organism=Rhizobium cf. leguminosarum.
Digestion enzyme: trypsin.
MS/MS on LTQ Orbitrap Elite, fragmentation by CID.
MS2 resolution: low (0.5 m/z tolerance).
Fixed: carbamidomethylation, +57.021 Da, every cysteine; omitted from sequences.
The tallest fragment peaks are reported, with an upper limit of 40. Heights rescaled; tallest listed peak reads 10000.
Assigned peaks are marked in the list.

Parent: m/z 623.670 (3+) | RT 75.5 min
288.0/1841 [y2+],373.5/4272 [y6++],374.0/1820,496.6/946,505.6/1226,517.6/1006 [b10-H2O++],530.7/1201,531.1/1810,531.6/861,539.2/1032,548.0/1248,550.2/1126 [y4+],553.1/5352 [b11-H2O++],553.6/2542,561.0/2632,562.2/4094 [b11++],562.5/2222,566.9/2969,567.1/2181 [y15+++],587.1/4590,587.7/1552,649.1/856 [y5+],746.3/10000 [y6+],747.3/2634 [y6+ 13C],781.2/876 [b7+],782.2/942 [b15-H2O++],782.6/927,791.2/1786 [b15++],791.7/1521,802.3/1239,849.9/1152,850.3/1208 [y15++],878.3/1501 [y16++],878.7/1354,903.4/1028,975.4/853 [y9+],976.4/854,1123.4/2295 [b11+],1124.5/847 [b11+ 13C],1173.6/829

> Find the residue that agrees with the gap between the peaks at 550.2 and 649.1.
The match is valine (V): gap 98.9, residue mass 99.1.

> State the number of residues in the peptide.
17 residues.

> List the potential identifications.
* IGPYNHVLGTAPVFDLR, near certain

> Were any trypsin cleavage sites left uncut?
Zero missed sites.

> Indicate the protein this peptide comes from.
Agmatinase (speB, A0A7Y2R8C4, Rhizobium laguerreae), residues 102 to 118.